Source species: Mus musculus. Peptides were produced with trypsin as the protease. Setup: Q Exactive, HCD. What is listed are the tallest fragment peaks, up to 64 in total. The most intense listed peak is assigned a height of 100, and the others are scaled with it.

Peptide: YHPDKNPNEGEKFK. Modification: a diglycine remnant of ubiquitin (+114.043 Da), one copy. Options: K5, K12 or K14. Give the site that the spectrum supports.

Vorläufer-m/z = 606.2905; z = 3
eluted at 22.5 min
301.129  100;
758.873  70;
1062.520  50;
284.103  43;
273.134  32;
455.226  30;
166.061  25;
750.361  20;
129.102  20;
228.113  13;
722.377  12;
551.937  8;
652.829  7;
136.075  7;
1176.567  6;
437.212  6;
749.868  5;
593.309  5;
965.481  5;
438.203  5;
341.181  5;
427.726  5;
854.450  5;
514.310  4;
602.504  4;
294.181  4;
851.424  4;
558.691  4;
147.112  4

y1+ at 147.112 and y2+ at 294.181 can be matched with the modification on K12, but not with it on K14. Checked against y5+ at 722.377 and y9+ at 1176.567: K12 fits, no fit for K5. Localized to K12: YHPDKNPNEGEK(+114.04)FK.

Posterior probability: 99%
Interpreted peaks:
- 147.112: y1+
- 294.181: y2+
- 722.377: y5+
- 851.424: y6+
- 1062.520: y8+
- 1176.567: y9+
- 652.829: y10++
- 758.873: y12++
- 551.937: y13+++
- 301.129: b2+
- 129.102: y1-H2O+
- 749.868: y12-H2O++
- 750.361: y12-NH3++
- 273.134: a2+
- 341.181: int(PDK)
- 455.226: int(PDKN)
- 136.075: imm. Y